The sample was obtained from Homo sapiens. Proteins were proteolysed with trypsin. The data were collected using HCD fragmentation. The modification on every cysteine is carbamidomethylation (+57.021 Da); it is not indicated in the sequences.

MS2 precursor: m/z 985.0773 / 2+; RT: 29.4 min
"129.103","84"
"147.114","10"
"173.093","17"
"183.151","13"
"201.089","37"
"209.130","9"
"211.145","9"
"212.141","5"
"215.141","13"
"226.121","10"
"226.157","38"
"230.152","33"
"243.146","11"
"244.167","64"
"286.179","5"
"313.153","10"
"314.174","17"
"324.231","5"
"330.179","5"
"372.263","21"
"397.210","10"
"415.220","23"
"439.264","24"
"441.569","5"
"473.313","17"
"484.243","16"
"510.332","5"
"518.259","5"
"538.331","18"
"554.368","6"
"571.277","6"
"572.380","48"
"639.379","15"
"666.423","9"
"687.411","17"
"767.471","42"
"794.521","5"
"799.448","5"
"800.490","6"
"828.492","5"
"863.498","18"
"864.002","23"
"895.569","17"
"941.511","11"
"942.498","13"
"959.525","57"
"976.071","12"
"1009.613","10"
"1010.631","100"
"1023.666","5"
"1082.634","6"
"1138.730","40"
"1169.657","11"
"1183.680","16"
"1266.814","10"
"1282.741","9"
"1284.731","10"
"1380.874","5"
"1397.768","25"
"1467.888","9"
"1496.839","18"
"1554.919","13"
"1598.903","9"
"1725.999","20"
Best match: AEITSSNKKPILDVTKPK, 0.99
Calculated mass: 1968.1255 Da
Precursor error: +7.4 ppm
Protein: Leucine zipper transcription factor-like protein 1 (LZTFL1, Q9NQ48)
Residues: 120-137
Neutral mass: 1968.140 Da
Interpreted peaks:
mz,ion
129.103,y1-H2O
147.114,y1
173.093,a2
183.151,int PI-CO
201.089,b2
211.145,int PI
212.141,int TK-H2O
215.141,int IT
226.157,y2-H2O
230.152,int TK
243.146,int NK
244.167,y2
286.179,a3
314.174,b3
324.231,int PIL
330.179,int SNK
372.263,y3
397.210,b4-H2O
415.220,b4
473.313,y4
484.243,b5-H2O
538.331,int PILDV
554.368,y5-H2O
571.277,b6-H2O
572.380,y5
639.379,int PILDVT
687.411,y6
799.448,b15++
800.490,y7
828.492,y15++
863.498,b16++
864.002,b16++ iso1
895.569,y8-H2O
941.511,b9-H2O
942.498,b9-NH3
959.525,b9
976.071,precursor-H2O++
1010.631,y9
1138.730,y10
1169.657,b11
1266.814,y11
1282.741,b12
1380.874,y12
1397.768,b13
1467.888,y13
1496.839,b14
1554.919,y14
1725.999,b16